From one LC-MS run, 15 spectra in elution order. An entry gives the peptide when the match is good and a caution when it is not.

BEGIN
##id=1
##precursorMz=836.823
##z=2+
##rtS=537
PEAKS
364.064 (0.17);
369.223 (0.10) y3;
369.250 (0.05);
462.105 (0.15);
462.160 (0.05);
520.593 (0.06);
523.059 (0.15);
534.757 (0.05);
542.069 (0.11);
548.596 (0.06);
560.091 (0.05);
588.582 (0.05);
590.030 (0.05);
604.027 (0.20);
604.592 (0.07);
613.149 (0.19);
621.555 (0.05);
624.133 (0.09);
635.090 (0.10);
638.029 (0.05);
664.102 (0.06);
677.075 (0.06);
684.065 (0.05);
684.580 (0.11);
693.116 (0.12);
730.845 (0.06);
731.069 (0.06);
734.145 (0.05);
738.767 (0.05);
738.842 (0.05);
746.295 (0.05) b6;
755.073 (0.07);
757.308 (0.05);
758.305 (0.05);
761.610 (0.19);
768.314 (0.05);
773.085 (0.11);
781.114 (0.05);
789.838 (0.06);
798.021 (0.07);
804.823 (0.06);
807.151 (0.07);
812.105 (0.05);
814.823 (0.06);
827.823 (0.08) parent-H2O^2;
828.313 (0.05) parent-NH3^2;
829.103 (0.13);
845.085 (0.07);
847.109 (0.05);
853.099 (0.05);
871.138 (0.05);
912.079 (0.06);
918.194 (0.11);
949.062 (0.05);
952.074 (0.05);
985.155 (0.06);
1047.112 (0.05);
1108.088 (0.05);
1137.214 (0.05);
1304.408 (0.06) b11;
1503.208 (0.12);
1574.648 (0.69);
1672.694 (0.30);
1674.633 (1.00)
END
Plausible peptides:
  TPS[Phospho]RHSC[Carbamidomethyl]SGSS[Phospho]PPR (15%)
  T[Phospho]PSRHSC[Carbamidomethyl]SGSS[Phospho]PPR (15%)
  TPSRHS[Phospho]C[Carbamidomethyl]SGSS[Phospho]PPR (10%)

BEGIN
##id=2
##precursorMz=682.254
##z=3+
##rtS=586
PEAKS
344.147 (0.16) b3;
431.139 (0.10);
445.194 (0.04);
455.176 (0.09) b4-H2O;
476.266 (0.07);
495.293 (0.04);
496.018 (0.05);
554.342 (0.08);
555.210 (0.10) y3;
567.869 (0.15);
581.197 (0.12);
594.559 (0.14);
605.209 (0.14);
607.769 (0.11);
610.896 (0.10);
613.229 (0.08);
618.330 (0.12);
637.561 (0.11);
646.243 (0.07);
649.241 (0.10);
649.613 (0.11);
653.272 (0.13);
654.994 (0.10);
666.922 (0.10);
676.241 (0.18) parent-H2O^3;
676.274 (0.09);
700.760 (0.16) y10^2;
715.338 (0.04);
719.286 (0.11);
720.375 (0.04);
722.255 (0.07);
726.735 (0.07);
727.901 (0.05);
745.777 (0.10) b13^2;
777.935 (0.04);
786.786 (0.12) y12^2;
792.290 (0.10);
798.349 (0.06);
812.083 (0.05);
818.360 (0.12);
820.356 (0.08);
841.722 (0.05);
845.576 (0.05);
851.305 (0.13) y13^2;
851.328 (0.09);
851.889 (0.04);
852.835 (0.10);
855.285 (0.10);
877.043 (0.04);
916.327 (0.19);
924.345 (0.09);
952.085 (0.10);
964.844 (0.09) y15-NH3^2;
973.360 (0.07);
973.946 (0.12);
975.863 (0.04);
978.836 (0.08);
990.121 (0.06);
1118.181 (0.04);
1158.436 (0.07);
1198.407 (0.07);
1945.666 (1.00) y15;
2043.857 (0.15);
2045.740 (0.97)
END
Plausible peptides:
  VDEEGDENEDDKDY[Phospho]HR (90%)
Protein match: Polycomb group RING finger protein 5 (PCGF5, Q86SE9)

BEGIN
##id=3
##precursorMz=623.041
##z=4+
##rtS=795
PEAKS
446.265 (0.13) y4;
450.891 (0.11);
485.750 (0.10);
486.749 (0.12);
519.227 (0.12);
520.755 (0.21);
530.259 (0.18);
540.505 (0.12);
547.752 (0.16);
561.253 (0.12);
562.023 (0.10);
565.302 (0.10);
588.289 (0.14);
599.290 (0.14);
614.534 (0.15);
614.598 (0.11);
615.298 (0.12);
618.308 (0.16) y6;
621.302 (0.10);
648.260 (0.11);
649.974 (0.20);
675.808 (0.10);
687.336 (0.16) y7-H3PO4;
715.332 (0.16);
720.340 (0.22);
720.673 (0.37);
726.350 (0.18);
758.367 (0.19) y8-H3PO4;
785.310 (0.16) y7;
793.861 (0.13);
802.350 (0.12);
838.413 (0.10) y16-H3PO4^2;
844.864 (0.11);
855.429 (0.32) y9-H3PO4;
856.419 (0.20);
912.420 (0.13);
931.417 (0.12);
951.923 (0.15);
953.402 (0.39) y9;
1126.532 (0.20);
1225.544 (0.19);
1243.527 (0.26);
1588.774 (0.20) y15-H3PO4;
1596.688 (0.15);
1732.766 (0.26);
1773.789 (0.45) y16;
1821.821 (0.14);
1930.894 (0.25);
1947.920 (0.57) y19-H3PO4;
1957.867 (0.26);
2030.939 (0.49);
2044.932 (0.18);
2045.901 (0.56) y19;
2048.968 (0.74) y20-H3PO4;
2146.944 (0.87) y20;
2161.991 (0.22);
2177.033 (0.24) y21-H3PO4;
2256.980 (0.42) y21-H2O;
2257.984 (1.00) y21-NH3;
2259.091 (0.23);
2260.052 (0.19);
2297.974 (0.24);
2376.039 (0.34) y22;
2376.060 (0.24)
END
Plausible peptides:
  LTQTSGQSTHTHKEPAS[Phospho]GDEGIK (99%)
Protein match: Proliferation marker protein Ki-67 (MKI67, P46013)

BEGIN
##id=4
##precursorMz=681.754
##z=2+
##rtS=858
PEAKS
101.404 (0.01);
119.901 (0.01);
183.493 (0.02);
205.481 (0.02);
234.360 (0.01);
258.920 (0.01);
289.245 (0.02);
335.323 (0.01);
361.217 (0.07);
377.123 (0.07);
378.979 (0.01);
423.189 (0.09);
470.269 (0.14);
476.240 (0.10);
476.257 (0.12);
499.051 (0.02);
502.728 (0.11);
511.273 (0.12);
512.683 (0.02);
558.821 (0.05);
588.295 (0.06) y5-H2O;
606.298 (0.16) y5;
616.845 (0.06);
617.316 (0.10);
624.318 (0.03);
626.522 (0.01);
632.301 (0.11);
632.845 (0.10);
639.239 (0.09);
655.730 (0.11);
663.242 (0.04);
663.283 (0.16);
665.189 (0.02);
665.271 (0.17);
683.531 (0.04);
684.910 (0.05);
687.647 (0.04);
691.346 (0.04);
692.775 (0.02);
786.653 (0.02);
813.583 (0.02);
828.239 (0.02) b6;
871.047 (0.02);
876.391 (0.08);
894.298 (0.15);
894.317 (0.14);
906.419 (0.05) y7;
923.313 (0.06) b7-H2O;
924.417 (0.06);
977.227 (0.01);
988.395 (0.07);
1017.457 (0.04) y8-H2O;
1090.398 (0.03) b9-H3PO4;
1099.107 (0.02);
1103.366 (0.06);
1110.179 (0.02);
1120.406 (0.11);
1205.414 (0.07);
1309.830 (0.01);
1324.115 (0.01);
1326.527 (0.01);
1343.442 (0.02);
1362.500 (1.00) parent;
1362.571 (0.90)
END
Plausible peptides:
  S[Phospho]C[Carbamidomethyl]EYHALC[Carbamidomethyl]SR (90%)
Protein match: Neuralized-like protein 4 (NEURL4, Q96JN8)

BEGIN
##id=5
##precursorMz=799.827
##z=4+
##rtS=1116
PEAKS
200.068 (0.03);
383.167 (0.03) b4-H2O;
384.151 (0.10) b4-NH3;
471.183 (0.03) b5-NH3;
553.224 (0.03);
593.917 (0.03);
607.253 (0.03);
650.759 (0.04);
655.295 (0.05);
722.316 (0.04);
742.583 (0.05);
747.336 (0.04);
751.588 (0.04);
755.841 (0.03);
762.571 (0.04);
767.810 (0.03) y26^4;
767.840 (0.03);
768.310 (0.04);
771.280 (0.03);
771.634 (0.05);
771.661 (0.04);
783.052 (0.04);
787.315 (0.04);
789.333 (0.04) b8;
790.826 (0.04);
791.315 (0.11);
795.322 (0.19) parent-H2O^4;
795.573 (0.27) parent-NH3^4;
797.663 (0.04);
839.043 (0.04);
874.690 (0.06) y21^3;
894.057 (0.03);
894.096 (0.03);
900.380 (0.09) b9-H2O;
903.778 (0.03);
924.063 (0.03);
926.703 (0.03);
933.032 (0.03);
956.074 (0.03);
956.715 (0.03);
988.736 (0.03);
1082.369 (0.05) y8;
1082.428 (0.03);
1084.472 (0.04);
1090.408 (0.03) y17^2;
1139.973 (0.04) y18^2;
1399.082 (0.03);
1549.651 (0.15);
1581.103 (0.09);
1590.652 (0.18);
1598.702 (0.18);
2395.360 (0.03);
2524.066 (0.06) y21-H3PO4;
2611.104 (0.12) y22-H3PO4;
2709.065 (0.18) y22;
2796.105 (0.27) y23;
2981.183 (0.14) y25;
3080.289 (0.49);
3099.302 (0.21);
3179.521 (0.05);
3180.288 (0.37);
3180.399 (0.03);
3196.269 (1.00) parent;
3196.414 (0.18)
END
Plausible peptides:
  QSNASSDVEVEEKETS[Phospho]VSKEDT[Phospho]DHEEK (35%)
  QSNASSDVEVEEKETSVS[Phospho]KEDT[Phospho]DHEEK (35%)
  QSNASSDVEVEEKET[Phospho]SVSKEDT[Phospho]DHEEK (15%)
Protein match: PC4 and SFRS1-interacting protein (PSIP1, O75475)

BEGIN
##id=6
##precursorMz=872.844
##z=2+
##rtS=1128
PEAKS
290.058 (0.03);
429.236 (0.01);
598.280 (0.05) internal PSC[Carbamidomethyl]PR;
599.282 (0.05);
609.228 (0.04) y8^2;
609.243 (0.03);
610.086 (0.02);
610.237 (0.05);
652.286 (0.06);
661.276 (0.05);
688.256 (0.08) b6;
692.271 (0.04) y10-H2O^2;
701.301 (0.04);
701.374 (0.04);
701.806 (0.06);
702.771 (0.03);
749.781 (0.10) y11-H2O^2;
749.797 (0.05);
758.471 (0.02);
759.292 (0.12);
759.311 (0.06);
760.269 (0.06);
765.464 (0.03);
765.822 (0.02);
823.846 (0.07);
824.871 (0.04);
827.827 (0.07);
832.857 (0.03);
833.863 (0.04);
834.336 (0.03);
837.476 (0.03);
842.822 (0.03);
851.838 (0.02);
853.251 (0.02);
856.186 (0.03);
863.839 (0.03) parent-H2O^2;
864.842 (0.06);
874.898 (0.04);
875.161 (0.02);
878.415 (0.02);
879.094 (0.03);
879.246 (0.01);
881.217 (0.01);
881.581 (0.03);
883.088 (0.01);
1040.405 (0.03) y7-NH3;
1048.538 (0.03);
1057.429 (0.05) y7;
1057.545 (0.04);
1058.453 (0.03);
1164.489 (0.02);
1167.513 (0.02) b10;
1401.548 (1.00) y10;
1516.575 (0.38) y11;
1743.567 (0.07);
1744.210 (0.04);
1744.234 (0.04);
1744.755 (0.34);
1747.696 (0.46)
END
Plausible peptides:
  LDDPSC[Carbamidomethyl]PRPEC[Carbamidomethyl]Y[Phospho]R (90%)

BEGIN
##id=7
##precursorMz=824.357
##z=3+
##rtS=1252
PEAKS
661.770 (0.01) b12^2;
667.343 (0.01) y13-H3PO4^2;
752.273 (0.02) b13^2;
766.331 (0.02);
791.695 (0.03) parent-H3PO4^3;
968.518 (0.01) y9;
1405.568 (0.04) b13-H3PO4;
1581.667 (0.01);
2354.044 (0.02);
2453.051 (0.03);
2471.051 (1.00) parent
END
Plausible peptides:
  SS[Phospho]PVNNHHSPGQT[Phospho]PTLGQPEAR (30%)
  SSPVNNHHS[Phospho]PGQT[Phospho]PTLGQPEAR (20%)
  S[Phospho]SPVNNHHSPGQT[Phospho]PTLGQPEAR (5%)

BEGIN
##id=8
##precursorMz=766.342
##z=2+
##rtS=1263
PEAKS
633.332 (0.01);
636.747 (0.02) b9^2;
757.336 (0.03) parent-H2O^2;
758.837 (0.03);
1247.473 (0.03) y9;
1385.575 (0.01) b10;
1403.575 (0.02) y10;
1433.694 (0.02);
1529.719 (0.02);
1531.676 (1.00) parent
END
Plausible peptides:
  KRPPGY[Phospho]Y[Phospho]SYLK (30%)
  KRPPGY[Phospho]YSY[Phospho]LK (25%)
  KRPPGYY[Phospho]SY[Phospho]LK (25%)

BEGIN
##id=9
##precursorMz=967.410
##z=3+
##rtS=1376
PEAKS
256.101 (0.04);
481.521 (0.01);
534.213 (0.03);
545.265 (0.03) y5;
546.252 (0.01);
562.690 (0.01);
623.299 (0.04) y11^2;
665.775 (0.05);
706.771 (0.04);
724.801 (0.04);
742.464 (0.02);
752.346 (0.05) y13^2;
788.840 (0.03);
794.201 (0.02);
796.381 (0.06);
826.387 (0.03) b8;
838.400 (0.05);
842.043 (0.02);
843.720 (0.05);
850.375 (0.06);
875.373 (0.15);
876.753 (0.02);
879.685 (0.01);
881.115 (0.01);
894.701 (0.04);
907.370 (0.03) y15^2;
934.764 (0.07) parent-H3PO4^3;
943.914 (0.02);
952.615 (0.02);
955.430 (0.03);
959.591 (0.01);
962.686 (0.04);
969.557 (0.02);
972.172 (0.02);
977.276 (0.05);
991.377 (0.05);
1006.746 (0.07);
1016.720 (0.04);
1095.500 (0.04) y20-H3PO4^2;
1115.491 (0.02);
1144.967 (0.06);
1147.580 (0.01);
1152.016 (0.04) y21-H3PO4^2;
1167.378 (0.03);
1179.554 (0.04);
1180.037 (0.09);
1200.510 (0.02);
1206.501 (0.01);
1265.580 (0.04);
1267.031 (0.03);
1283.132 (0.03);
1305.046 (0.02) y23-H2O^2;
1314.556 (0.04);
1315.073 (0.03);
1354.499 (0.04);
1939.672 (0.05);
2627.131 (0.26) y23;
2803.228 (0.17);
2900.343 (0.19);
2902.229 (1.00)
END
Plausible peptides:
  DSAPELNVSSSET[Phospho]EEDKEEAKPDGEK (55%)
  DSAPELNVSS[Phospho]SETEEDKEEAKPDGEK (10%)
  DSAPELNVSSS[Phospho]ETEEDKEEAKPDGEK (10%)
  DSAPELNVS[Phospho]SSETEEDKEEAKPDGEK (10%)
Protein match: Ubiquitin carboxyl-terminal hydrolase 48 (USP48, Q86UV5)

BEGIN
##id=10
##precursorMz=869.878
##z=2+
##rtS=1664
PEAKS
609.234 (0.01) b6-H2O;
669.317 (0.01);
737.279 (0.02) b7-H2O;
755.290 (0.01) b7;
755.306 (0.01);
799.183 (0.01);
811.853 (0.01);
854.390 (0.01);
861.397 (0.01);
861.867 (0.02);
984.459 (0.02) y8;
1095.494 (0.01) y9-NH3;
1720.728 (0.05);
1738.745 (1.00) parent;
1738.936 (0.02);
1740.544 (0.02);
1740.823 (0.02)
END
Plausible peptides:
  [Acetyl]-SESGHSQPGLY[Phospho]GIER (60%)

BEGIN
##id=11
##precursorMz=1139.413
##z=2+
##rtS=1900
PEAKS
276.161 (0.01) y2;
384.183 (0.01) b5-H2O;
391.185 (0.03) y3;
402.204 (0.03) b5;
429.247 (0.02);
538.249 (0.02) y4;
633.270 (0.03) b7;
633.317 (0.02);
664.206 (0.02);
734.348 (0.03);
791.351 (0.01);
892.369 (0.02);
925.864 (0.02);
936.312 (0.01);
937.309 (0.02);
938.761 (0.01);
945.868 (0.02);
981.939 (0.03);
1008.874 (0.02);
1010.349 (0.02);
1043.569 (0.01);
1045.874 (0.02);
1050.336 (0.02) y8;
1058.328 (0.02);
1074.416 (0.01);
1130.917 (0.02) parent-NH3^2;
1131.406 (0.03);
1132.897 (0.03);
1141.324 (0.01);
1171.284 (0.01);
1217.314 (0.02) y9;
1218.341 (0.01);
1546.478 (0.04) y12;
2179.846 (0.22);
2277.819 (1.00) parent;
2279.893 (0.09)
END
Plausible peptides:
  TSAAAC[Carbamidomethyl]AVTDLS[Phospho]DDS[Phospho]DFDEK (45%)
  TSAAAC[Carbamidomethyl]AVT[Phospho]DLSDDS[Phospho]DFDEK (40%)
Protein match: Something about silencing protein 10 (UTP3, Q9NQZ2)

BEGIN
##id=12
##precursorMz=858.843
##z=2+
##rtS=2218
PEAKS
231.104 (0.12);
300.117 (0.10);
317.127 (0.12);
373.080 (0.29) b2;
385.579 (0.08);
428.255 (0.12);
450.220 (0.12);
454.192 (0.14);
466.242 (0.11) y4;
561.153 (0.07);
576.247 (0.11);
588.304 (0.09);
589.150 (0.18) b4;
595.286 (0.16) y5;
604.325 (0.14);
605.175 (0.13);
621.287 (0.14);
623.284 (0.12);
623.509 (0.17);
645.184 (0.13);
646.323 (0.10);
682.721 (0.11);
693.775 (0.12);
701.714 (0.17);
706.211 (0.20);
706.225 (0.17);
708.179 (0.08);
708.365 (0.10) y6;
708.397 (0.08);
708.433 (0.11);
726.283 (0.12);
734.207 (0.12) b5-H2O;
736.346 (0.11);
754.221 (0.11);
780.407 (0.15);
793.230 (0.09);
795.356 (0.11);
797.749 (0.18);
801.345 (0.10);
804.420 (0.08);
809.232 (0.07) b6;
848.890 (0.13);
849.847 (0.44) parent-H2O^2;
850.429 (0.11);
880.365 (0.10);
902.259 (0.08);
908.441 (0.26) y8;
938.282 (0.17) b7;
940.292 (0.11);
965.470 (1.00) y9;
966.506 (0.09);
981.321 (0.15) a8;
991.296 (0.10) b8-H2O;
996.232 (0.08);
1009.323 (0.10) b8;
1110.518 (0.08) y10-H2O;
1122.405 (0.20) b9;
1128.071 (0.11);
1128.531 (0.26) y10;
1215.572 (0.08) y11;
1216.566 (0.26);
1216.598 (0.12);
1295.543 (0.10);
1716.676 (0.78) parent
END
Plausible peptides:
  Y[Phospho]EESYGEALEGFSR (99%)
Protein match: Tetratricopeptide repeat protein 5 (TTC5, Q8N0Z6)

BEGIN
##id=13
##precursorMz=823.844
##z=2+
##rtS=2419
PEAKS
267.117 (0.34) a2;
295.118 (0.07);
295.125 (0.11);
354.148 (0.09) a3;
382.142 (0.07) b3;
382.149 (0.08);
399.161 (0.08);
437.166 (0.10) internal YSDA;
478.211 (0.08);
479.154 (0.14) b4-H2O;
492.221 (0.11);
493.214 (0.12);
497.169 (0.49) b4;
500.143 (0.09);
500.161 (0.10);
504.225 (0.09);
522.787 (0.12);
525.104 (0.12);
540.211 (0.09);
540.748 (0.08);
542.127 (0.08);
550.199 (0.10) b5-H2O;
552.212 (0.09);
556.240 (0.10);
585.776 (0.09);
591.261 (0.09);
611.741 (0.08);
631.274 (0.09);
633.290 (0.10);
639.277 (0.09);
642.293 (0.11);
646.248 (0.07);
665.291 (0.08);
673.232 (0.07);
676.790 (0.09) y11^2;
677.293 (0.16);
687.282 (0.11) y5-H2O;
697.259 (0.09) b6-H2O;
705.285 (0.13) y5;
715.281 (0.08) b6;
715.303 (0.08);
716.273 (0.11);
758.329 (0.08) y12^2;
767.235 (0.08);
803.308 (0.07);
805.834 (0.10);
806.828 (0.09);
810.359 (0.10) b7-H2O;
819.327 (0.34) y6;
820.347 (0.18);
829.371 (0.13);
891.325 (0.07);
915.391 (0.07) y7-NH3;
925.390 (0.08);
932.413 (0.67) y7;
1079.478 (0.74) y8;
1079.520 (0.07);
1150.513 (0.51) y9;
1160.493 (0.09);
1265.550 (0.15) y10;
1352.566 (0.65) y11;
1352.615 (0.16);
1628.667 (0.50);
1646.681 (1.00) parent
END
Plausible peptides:
  MYSDAFLNDSY[Phospho]LK (99%)

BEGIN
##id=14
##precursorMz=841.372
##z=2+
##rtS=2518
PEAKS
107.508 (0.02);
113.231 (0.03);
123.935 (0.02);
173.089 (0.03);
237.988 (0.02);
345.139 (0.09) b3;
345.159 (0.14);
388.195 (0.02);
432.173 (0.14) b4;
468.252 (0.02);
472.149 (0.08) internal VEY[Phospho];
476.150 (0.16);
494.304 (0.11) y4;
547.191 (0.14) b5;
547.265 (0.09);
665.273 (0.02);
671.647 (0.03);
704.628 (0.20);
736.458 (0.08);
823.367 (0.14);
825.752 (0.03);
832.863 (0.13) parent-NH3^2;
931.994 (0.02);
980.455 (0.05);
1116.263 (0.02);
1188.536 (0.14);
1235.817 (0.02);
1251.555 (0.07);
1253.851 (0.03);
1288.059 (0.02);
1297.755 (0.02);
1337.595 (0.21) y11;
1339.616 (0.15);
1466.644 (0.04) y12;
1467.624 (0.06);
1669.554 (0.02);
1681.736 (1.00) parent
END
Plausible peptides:
  SQESDGVEY[Phospho]IFISK (85%)
Protein match: MAGUK p55 subfamily member 7 (MPP7, Q5T2T1)

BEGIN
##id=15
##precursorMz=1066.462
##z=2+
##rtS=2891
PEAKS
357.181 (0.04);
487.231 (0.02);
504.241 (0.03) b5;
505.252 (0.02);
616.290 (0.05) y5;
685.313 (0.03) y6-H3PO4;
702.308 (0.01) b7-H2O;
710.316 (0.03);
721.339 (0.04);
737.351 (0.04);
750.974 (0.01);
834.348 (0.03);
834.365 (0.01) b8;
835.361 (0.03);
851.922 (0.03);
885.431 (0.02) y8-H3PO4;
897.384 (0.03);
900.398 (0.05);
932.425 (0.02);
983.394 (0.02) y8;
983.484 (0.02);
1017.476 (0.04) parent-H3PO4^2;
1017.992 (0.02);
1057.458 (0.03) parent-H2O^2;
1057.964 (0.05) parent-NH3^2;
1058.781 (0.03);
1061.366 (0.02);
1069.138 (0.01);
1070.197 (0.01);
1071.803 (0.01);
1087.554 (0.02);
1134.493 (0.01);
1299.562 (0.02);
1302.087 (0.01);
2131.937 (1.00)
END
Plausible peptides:
  EGFGLSENPFASLS[Phospho]PDEQK (80%)
  EGFGLSENPFAS[Phospho]LSPDEQK (10%)
Protein match: Nucleoporin NUP42 (NUP42, O15504)

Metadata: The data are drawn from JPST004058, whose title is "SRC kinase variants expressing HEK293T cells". Material from Homo sapiens was analysed. Conditions of this sample: strain: HEK293T; material: cell lysate; extract: TiO2 phosphopeptide enrichment. Proteolysis was carried out with trypsin.